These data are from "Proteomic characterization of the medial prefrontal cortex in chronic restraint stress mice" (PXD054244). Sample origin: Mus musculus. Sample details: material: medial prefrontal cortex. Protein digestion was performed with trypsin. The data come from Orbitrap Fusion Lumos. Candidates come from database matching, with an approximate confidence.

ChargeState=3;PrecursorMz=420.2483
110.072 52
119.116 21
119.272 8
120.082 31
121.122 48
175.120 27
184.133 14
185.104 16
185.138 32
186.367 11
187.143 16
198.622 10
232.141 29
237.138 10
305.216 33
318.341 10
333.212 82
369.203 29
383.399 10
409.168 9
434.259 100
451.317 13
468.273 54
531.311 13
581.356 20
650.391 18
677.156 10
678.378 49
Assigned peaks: 175.120 y1; 232.141 y2; 369.203 y3; 185.104 y3 2+; 468.273 y4; 581.356 y5; 434.259 b1; 531.311 b2; 678.378 b3; 650.391 a3; 237.138 int VH; 110.072 imm H; 120.082 imm F; 305.216 tag ion
Likeliest peptide: (+304.21)-EPFIVHGR
Probability correct: 99%
PTMs: a TMTpro tag on the N-terminus
Formula: C52[13C]7H92N14[15N]2O14
Mass error: +6.0 ppm
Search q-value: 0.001